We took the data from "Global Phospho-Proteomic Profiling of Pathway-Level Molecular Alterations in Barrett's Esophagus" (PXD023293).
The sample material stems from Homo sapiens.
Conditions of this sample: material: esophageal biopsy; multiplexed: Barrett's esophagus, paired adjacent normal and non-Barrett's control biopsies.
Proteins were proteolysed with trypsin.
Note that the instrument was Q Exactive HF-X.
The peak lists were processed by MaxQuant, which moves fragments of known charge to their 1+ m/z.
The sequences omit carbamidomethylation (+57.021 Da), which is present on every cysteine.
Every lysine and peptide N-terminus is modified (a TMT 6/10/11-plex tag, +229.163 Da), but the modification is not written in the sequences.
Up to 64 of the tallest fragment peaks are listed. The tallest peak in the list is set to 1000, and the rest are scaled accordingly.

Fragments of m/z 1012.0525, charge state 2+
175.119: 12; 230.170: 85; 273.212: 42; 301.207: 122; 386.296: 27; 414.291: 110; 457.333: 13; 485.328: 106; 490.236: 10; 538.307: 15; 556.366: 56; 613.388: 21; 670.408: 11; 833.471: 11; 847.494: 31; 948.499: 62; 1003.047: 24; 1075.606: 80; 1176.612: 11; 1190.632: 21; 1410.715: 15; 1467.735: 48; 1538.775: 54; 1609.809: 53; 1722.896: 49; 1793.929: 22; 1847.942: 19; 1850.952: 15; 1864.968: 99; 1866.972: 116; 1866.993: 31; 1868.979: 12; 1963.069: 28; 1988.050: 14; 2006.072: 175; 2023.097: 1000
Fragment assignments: 2023.097: p | 301.207: b1 | 414.291: b2 | 485.328: b3 | 230.170: whole tag | 1075.606: y7 | 948.499: b8 | 556.366: b4 | 1538.775: y12 | 1609.809: y13 | 1722.896: y14 | 1467.735: y11 | 273.212: a1 | 847.494: y5 | 386.296: a2 | 1003.047: p-H2O++ | 613.388: b5 | 1190.632: y8 | 1410.715: y10 | 538.307: y7++ | 457.333: a3 | 175.119: y1 | 670.408: b6 | 1176.612: b10 | 833.471: b7 | 490.236: y4
Potential peptides:
  ALAAGGYDVEKNNSR (almost certain)
PTMs: only the fixed ones | Molecular formula: C81[13C]8H145N23[15N]2O28 | Error: +0.2 ppm | Explained intensity: 80% | Bonds covered: 11 of 14